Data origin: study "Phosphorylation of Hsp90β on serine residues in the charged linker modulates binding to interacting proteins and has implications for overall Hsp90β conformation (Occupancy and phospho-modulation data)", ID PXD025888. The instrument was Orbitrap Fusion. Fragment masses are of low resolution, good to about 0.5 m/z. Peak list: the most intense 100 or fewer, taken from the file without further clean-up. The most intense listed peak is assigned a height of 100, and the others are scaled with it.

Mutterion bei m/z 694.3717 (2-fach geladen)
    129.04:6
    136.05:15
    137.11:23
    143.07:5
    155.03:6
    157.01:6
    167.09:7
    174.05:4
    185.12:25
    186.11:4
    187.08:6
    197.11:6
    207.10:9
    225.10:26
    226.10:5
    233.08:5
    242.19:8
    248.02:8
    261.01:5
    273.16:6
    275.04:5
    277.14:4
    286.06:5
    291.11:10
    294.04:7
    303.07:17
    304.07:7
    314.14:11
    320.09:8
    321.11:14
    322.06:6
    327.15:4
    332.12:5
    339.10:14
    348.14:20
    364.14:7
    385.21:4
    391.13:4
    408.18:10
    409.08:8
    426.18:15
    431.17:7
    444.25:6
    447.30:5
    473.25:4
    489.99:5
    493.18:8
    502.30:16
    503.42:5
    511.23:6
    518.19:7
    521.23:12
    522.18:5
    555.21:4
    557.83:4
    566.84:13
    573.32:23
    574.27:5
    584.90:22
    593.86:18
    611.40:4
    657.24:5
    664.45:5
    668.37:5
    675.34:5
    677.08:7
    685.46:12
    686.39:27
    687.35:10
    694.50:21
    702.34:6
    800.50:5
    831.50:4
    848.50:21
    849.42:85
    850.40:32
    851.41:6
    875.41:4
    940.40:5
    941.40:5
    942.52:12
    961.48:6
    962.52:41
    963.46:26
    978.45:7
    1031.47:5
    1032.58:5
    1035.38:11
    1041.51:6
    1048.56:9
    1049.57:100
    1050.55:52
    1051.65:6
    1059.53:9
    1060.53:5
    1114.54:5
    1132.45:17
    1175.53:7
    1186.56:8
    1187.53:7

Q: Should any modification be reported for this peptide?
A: Yes (a heavy SILAC label on R12).

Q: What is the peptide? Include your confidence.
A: NSHSLYLAGIFR(+10.01) (99%)

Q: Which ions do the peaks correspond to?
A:
  185.12 y1
  332.12 y2
  502.30 y4
  573.32 y5
  686.39 y6
  849.42 y7
  962.52 y8
  1049.57 y9
  339.10 b3
  426.18 b4
  702.34 b6
  167.09 y1-H2O
  314.14 y2-H2O
  668.37 y6-H2O
  1031.47 y9-H2O
  584.90 y10-H2O++
  321.11 b3-H2O
  408.18 b4-H2O
  521.23 b5-H2O
  174.05 a2
  511.23 a5
  1186.56 y10 or b11-NH3
  685.46 prec-H2O++
  136.05 Imm-Y
  503.42 y4 M+1
  574.27 y5 M+1
  687.35 y6 M+1
  850.40 y7 M+1
  963.46 y8 M+1
  1050.55 y9 M+1

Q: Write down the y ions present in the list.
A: y1, y2, y4, y5, y6, y7, y8 and y9.

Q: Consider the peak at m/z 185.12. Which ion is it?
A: It is y1 at m/z 185.12: the last residue (R), charge 1+.